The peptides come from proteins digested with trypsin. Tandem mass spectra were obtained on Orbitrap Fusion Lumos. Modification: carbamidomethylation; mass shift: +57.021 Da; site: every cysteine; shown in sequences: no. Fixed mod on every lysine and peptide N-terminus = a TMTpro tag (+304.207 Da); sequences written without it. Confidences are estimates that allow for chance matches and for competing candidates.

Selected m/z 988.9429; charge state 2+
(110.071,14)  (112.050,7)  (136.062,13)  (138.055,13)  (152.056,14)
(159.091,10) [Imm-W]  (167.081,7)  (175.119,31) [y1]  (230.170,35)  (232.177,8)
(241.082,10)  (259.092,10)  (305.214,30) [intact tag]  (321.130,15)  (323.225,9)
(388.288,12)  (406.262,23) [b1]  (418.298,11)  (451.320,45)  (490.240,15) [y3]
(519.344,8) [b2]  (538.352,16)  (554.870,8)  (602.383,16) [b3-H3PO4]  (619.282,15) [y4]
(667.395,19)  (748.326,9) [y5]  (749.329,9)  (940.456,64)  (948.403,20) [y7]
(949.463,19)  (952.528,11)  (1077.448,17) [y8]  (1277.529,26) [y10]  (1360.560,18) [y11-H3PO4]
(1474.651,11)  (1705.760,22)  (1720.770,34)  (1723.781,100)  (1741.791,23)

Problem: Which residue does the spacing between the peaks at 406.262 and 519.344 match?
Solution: They sit 113.082 apart, and that matches leucine or isoleucine (L/I) (residue mass 113.084).

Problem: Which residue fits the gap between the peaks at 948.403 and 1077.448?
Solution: Peak-to-peak difference 129.045; matches glutamate (E), residue mass 129.043.

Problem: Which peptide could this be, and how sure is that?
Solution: TLT(ph)AEEAEEEWER 0.99

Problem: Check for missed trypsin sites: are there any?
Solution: It has none.

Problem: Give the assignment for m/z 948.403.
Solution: mz=948.403; ion=y7; description=the last 7 residues (AEEEWER), charge 1+